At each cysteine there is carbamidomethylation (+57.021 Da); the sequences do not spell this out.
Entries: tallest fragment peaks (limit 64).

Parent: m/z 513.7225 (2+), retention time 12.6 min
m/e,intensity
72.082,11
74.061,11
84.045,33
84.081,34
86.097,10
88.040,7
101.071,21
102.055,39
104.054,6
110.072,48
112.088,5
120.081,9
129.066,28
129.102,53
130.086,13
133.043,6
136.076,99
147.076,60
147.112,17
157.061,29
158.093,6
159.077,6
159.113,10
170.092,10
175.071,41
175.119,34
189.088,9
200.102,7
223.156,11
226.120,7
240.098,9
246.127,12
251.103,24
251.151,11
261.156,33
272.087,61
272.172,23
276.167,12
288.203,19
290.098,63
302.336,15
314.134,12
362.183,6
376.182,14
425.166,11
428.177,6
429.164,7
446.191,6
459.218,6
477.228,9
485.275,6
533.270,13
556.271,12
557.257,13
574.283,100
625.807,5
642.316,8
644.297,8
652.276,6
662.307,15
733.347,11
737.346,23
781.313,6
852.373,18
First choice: SSDYPTDNK
Confidence: confident, 99%
Close rivals: none in contention
Modified residues: none
Share of listed intensity explained: 57%
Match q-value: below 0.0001
Residues whose order the peaks leave open: none
Identified fragments: 574.283 = y5 | 136.076 = Y immonium | 290.098 = b3 | 272.087 = b3-H2O | 147.076 = a2 | 129.102 = y1-H2O | 175.071 = b2 | 84.081 = K-NH3 immonium | 261.156 = y2 | 157.061 = b2-H2O | 737.346 = y6 | 852.373 = y7 | 147.112 = y1 | 376.182 = y3 | 130.086 = y1-NH3 | 557.257 = y5-NH3 | 314.134 = internal PTD | 556.271 = y5-H2O | 74.061 = T immonium | 477.228 = y4 | 88.040 = D immonium | 428.177 = internal PTDN | 459.218 = y4-H2O

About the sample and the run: Taxon: Giardia duodenalis assemblage B. Conditions of this sample: strain: WBC6; material: trophozoites; genotype: wild type (untransfected); medium: modified TYI-S-33. Protein digestion was performed with trypsin. The mass spectrometer used was Q Exactive HF, with HCD as the fragmentation method.